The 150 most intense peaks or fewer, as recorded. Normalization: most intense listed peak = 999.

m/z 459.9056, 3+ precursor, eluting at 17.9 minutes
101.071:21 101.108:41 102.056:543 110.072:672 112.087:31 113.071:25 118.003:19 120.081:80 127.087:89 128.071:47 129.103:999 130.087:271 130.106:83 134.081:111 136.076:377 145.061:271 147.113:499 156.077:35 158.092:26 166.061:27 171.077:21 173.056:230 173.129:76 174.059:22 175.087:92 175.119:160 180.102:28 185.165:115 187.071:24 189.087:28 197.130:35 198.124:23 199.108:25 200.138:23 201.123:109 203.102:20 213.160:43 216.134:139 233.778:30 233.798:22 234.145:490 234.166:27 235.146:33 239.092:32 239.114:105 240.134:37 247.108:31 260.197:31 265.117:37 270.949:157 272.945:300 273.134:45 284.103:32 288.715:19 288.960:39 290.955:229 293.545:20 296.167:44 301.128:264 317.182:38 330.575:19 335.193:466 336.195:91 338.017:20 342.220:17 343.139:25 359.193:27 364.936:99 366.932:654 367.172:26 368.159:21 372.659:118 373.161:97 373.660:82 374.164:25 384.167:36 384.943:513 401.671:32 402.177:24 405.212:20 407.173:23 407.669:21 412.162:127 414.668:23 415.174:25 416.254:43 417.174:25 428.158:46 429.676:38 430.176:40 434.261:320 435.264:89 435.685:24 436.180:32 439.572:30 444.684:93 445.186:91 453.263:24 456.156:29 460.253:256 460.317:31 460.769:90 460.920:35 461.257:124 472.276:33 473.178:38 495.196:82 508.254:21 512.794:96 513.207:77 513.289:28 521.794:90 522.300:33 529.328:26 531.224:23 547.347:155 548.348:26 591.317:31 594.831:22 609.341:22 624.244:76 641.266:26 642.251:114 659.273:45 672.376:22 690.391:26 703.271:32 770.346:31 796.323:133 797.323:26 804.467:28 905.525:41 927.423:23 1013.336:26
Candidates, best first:
1) (carb)-EYHTEKLVTSK, 0.98
PTMs: carbamylation on the N-terminus
Calculated mass: 1376.6936 Da
Error: +1.0 ppm
Share of listed intensity explained: 50%
Backbone bonds with an ion: 9 of 10
Organism: Homo sapiens
Order not shown by the fragments: T4-E5
Peak annotations: 147.113: y1, 234.145: y2, 335.193: y3, 434.261: y4, 547.347: y5, 905.525: y8, 453.263: y8²⁺, 521.794: y9²⁺, 173.056: b1, 473.178: b3, 703.271: b5, 129.103: y1-H2O, 130.087: y1-NH3, 216.134: y2-H2O, 317.182: y3-H2O, 416.254: y4-H2O, 529.328: y5-H2O, 512.794: y9-H2O²⁺, 513.289: y9-NH3²⁺, 343.139: b5-H2O²⁺, 407.173: b6-H2O²⁺, 407.669: b6-NH3²⁺, 927.423: b7-NH3, 145.061: a1, 359.193: int. TEK, 368.159: int. HTE, 384.167: int. YHT-H2O, 402.177: int. YHT, 472.276: int. TEKL, 531.224: int. YHTE, 101.108: imm. K, 102.056: imm. E, 110.072: imm. H, 136.076: imm. Y, 130.106: y1-H2O isotope, 174.059: b1 isotope, 235.146: y2 isotope, 336.195: y3 isotope, 435.264: y4 isotope, 522.300: y9²⁺ isotope, 548.348: y5 isotope

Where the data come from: Taxon: Homo sapiens. Sample details: material: lung tissue; clinical group: adjacent non-tumor lung; method: label-free LC-MS/MS, Q Exactive, basic reversed-phase fractionation; fraction: bRPLC fraction 03. The protease here was trypsin. The fragments were produced by HCD.